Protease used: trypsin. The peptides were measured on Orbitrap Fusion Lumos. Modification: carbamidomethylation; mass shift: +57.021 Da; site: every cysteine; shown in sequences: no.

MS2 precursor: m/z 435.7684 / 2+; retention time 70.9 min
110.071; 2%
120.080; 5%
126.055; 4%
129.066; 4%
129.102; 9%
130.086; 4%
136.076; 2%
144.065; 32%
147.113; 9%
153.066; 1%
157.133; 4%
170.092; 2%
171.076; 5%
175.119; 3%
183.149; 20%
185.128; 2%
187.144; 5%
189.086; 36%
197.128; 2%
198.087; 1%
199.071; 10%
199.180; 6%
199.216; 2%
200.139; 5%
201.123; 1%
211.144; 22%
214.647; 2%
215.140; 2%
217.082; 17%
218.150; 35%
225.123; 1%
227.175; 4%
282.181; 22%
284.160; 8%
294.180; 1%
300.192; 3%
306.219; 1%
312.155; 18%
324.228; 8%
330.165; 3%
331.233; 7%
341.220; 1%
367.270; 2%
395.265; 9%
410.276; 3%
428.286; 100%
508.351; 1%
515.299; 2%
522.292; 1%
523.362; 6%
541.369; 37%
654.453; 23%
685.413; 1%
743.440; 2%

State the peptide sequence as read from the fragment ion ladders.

The precursor sits at m/z 435.7684 with charge 2+, so the neutral mass is 869.522 Da.

The y ladder begins at 19.018 (water plus a proton) and is read from the C-terminus:
y1 147.113: +128.095 = K
y2 218.150: +71.037 = A
y3 331.233: +113.083 = L/I
y4 428.286: +97.053 = P
y5 541.369: +113.083 = L/I
y6 654.453: +113.084 = L/I
Going from the last y ion to the whole peptide (MH+): 216.08 = possibly D + T, or E + S (order not shown)

b ladder, read from the N-terminal end, beginning with a proton (1.007):
b2 217.082: +216.075 = possibly D + T, or E + S (order not shown)
b3 330.165: +113.083 = L/I

These singly charged ions give only part of the sequence: [gap 216.075]LLPLAK. I and L are not distinguished.

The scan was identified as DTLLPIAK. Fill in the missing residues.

DT accounts for the 216.075 gap (calc. 216.075).
Its calculated mass is 869.522 Da, and the precursor gives 869.522.

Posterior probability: 0.99
Peak annotations: y1-H2O = 129.10 | y1-NH3 = 130.09 | y1 = 147.11 | internal-IA-CO = 157.13 | internal-LP-CO = 183.15 | internal-IA = 185.13 | internal-TL-CO = 187.14 | a2 = 189.09 | internal-TL-H2O = 197.13 | b2-H2O = 199.07 | internal-LL-CO = 199.18 | y2-H2O = 200.14 | y2-NH3 = 201.12 | internal-LP = 211.14 | y4++ = 214.65 | internal-TL = 215.14 | b2 = 217.08 | y2 = 218.15 | internal-LL = 227.18 | internal-PIA = 282.18 | b3-H2O = 312.16 | internal-LLP = 324.23 | b3 = 330.17 | y3 = 331.23 | internal-LPIA = 395.27 | y4-H2O = 410.28 | y4 = 428.29 | b5-H2O = 522.29 | y5 = 541.37 | y6 = 654.45